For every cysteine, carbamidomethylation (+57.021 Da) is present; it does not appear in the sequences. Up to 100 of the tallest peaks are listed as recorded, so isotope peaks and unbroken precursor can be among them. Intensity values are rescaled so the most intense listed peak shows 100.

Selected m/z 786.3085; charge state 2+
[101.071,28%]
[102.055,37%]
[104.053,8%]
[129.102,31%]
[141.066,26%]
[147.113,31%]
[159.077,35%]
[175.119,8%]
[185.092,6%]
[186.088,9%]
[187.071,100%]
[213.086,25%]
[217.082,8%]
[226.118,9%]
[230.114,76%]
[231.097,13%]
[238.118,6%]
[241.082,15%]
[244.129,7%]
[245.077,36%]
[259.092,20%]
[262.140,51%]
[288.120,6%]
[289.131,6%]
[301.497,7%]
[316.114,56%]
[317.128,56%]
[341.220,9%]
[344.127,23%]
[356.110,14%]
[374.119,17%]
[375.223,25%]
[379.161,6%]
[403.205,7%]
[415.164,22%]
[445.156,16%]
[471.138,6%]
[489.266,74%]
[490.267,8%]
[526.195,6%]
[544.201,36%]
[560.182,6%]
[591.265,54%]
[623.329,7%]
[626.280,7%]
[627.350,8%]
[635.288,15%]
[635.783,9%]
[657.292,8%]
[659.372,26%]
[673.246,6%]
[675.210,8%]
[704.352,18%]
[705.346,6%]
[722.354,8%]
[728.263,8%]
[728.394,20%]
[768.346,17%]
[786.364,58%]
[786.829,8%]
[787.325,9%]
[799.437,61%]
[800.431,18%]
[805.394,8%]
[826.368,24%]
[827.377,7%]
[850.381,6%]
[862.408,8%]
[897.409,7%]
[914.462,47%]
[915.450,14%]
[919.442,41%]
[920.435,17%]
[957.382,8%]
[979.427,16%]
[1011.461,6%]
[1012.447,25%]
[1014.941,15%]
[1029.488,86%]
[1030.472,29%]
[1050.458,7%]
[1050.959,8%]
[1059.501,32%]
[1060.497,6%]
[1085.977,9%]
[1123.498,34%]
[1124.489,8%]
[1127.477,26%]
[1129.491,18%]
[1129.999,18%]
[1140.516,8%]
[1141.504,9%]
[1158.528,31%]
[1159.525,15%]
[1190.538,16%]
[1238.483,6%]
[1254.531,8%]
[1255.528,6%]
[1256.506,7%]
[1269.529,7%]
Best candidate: ADEEDDAS(ph)GINLDK
Match probability: 0.99
Alternatives: none
Mods: phosphorylation on S8; Chemical formula: C59H95N16O32P; Monoisotopic mass: 1570.6036 Da; Matched intensity: 48%; Bond coverage: 11 of 13; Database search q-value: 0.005; Protein: Probable ATP-dependent RNA helicase DDX10 (DDX10, Q5ZJF6); Protein positions: 711-724; Taxon: Gallus gallus; Residues whose order the peaks leave open: A1-D2, G9-I10
Fragment assignments:
m/z 102.055: immonium E
m/z 129.102: y1-H2O
m/z 147.113: y1
m/z 159.077: a2
m/z 187.071: b2
m/z 217.082: int DE-CO
m/z 231.097: int EE-CO
m/z 241.082: int EE-H2O
m/z 244.129: y2-H2O
m/z 245.077: int DE
m/z 259.092: int EE
m/z 262.140: y2
m/z 288.120: a3
m/z 316.114: b3
m/z 341.220: int INL
m/z 356.110: int DEE-H2O
m/z 374.119: int DEE
m/z 375.223: y3
m/z 445.156: b4
m/z 489.266: y4
m/z 490.267: y4 isotope
m/z 560.182: b5
m/z 659.372: y6
m/z 675.210: b6
m/z 728.394: y7-H3PO4
m/z 799.437: y8-H3PO4
m/z 826.368: y7
m/z 827.377: y7 isotope
m/z 897.409: y8
m/z 914.462: y9-H3PO4
m/z 1029.488: y10-H3PO4
m/z 1158.528: y11-H3PO4
m/z 1159.525: y11-H3PO4 isotope
m/z 1238.483: y11-H2O
m/z 1256.506: y11

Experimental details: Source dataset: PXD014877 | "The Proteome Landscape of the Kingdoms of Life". The sample: organism: Gallus gallus; fraction: high-pH fraction 7. Proteins were cut into peptides with trypsin. Fragmentation by HCD; spectra measured on Q Exactive.